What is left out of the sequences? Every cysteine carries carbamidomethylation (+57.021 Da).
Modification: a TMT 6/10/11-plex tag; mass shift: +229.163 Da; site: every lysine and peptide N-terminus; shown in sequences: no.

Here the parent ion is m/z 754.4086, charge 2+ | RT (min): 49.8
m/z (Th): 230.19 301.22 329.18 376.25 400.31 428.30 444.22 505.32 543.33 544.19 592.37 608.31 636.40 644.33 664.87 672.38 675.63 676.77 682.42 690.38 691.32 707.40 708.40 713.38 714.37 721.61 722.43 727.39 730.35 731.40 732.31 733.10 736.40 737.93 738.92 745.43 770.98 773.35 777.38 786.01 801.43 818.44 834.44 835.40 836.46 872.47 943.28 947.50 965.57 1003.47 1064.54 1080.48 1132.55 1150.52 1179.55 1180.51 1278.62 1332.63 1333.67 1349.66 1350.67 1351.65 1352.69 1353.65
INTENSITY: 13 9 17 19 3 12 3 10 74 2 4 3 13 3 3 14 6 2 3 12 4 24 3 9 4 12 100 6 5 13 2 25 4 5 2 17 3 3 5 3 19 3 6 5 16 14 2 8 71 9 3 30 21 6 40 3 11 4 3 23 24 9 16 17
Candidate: VVDEEAMEK
Match probability: 0.99
Close rivals: -
PTMs: only the fixed ones
Chemical formula: C59[13C]8H112N12[15N]2O22S
Precursor mass error: +1.4 ppm
Share of listed intensity explained: 56%
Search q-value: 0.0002
Observed mass: 1506.803 Da
Peak labels:
  543.33 b3
  965.57 y6
  1179.55 y8
  1080.48 y7
  707.40 y4
  1132.55 b8
  801.43 b5
  376.25 y1
  745.43 prec-H2O++
  329.18 b1
  836.46 y5
  872.47 b6
  672.38 b4
  636.40 y3
  428.30 b2
  690.38 y4-NH3
  505.32 y2
  1003.47 b7
  301.22 a1
  947.50 y6-H2O
  691.32 y4-NH3 isotope
  818.44 y5-H2O
  1180.51 y8 isotope
  773.35 a5
  708.40 y4 isotope
  644.33 a4
  400.31 a2
  544.19 b3 isotope

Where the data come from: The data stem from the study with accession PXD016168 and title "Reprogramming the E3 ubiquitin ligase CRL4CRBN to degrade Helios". The sample was taken from Homo sapiens. Recorded for this sample: run type: fraction series; strain: Jurkat; material: cells; health: T-cell acute lymphoblastic leukemia cell line; time: 4 hours; tmt channels: vehicle (DMSO) x3, ALV1 1 µM, ALV2 1 µM; fraction: 4. enzyme=trypsin. Peptides were fragmented with CID and the spectra were recorded on Orbitrap Fusion Lumos. Expect fragment mass errors of up to 0.5 m/z.